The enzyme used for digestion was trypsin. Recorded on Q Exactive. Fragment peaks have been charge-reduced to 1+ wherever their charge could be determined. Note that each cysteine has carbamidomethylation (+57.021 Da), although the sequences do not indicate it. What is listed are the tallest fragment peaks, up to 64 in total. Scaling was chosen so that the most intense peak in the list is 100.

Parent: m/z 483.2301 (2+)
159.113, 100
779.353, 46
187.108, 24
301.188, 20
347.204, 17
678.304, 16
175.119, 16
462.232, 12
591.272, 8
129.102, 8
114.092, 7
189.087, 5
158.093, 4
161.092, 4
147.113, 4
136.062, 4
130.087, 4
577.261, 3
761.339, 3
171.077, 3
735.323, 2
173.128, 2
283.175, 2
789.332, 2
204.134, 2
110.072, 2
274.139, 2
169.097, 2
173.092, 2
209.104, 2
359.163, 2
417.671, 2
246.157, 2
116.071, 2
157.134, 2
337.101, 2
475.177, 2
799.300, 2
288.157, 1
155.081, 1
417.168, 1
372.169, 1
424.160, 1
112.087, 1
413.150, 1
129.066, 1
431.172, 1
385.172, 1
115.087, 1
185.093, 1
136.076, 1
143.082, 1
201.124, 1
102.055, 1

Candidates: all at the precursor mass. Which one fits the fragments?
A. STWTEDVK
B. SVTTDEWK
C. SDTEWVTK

B, SVTTDEWK. Count the b and y ions that match: 2 for A, 7 for B and 1 for C.

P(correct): 95%
Ion assignments: 159.11 a2; 779.35 y6; 187.11 b2; 678.30 y5; 462.23 y3; 129.10 y1-H2O; 147.11 y1; 130.09 y1-NH3; 577.26 y4; 761.34 y6-H2O; 173.13 int(VT-CO); 169.10 b2-H2O; 288.16 b3; 201.12 int(VT); 102.06 immonium E